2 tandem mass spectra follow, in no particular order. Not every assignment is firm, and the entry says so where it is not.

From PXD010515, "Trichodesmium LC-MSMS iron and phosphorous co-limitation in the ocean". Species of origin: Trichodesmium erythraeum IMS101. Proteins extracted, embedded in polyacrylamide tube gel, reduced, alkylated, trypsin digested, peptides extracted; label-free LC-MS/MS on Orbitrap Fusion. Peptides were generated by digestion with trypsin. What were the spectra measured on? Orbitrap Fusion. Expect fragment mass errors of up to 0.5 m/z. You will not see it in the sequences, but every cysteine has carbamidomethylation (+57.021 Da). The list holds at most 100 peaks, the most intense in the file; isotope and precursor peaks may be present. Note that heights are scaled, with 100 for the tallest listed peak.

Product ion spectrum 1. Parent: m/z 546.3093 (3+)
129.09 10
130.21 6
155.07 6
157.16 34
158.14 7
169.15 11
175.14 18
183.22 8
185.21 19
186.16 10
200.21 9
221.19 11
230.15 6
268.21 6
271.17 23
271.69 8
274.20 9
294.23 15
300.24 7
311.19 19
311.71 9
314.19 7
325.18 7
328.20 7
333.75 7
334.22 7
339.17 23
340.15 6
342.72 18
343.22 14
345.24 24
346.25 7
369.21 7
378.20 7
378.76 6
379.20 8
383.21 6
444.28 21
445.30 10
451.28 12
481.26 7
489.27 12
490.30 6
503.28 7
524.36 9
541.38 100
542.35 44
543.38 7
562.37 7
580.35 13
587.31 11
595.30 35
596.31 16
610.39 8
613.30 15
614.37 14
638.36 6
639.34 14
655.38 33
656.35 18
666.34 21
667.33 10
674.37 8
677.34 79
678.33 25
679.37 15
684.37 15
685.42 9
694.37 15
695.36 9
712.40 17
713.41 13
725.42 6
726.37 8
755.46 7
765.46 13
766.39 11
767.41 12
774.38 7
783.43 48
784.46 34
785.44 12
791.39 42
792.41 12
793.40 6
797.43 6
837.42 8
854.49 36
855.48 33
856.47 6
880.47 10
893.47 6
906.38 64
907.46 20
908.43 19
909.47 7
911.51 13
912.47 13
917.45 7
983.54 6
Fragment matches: -
Sequence: unknown

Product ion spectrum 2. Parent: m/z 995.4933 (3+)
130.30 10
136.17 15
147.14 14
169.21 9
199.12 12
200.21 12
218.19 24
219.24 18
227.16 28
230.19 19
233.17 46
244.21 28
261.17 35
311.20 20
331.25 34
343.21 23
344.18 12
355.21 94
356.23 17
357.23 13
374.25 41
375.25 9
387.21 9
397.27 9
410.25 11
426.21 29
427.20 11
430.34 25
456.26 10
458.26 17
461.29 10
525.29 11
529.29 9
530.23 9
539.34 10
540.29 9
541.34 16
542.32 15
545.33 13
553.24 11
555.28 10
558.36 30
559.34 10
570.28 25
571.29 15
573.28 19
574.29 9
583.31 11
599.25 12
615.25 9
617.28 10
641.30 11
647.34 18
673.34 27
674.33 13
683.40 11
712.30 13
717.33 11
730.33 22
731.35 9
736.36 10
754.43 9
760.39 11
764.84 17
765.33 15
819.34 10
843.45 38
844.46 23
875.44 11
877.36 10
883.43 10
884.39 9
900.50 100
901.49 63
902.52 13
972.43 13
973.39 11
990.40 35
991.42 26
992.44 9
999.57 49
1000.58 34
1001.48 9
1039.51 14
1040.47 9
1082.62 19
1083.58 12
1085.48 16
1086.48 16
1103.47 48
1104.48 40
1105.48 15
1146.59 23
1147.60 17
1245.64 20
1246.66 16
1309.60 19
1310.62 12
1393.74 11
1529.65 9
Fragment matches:
900.50: y9
901.49: y9 iso1
999.57: y10
1103.47: b10
233.17: a2
374.25: b3
1104.48: b10 iso1
843.45: y8
261.17: b2
990.40: b9
1000.58: y10 iso1
331.25: y3
558.36: y5
673.34: y6
991.42: b9 iso1
430.34: y4
218.19: y2
1146.59: y11
844.46: y8 iso1
1309.60: y12
647.34: b6
1147.60: y11 iso1
1085.48: b10-H2O
541.34: y5-NH3
136.17: Y immonium
765.33: b14++
147.14: y1
674.33: y6 iso1
972.43: b9-H2O
1310.62: y12 iso1
760.39: b7
875.44: b8
559.34: y5 iso1
883.43: y9-NH3
461.29: b4
375.25: b3 iso1
Sequence: M[Oxidation]ILSGELDDLPEQAFYM[Oxidation]VGGIDQVIAK, probability 0.99
PTMs: oxidation on M1 and oxidation on M17 | Molecular formula: C132H210N30O44S2 | Theoretical neutral mass: 2983.4559 Da | Explained intensity: 51% | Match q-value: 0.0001